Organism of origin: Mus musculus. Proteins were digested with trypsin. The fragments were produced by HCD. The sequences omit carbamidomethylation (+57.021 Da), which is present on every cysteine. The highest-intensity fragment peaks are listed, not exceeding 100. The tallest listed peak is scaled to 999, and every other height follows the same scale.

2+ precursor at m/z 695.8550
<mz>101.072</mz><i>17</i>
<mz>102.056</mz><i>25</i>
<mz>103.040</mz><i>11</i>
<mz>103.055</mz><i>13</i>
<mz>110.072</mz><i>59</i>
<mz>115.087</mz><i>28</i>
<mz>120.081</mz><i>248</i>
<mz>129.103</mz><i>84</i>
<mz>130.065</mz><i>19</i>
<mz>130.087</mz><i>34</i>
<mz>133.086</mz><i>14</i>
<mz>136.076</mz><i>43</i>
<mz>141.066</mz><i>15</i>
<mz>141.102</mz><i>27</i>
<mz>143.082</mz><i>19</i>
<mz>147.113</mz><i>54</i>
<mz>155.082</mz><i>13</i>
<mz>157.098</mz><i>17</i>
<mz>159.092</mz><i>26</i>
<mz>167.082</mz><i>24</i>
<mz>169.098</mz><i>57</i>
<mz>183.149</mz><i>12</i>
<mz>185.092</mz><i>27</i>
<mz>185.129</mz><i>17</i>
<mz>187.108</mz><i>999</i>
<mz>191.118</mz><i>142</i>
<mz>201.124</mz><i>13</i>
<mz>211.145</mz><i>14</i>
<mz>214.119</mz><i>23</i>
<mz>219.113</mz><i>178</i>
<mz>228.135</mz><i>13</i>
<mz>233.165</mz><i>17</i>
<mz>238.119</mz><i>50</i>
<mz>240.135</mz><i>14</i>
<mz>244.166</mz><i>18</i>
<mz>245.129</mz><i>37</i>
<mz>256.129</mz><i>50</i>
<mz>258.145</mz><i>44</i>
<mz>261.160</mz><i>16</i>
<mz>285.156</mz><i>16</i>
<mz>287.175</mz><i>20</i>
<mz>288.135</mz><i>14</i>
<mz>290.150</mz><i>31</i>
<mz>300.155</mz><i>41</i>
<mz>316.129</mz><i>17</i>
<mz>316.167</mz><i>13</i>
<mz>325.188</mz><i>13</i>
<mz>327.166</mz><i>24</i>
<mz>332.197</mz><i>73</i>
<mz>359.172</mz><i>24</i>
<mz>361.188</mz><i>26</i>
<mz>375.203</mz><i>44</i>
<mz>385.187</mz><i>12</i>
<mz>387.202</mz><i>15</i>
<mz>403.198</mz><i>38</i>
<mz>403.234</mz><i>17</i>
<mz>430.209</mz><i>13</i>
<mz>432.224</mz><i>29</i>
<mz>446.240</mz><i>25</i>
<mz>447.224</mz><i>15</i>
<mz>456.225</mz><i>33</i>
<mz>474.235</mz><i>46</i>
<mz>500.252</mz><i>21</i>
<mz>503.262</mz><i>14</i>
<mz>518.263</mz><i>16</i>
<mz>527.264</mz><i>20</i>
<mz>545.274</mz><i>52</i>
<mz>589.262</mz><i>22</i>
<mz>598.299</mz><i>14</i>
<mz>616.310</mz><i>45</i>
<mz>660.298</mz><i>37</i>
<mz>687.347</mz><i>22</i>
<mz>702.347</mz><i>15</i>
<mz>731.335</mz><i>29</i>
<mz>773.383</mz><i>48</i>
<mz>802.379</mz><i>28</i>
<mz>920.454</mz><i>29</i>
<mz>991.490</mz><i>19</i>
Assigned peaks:
- 187.11: y2 +PA
- 258.15: y3 +A
- 219.11: b2 +AF
- 332.20: b3 +L
- 403.23: b4 +A
- 518.26: b5 +D
- 702.35: b7 +PS
- 773.38: b8 +A
- 920.45: b9 +F
- 991.49: b10 +A
- 169.10: y2-H2O
- 240.14: y3-H2O
- 500.25: b5-H2O
- 191.12: a2
- 687.35: prec-NH3^2
- 115.09: AA-CO internal
- 143.08: AA internal
- 157.10: PS-CO internal
- 167.08: PS-H2O internal
- 185.09: PS internal
- 185.13: LA internal
- 214.12: AAA internal
- 233.17: FL-CO internal
- 238.12: PSA-H2O internal
- 256.13: PSA internal
- 261.16: FL internal
- 285.16: AAAA internal
- 290.15: AFA internal
- 300.16: LAD internal
- 361.19: AFAA internal
- 403.20: PSAF internal
- 447.22: FLAD internal
- 474.24: PSAFA internal
- 545.27: PSAFAA internal
- 120.08: imm. F
Hits: {"AFLADPSAFAAAAPA": "99%"}
Mods: none; Chemical formula: C65H95N15O19; Calculated monoisotopic mass: 1389.6929 Da; Matched intensity: 70%; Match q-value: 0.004; Source protein: Large ribosomal subunit protein uL10 (Rplp0, P14869); Residues: 267-281; Protein's organism: Mus musculus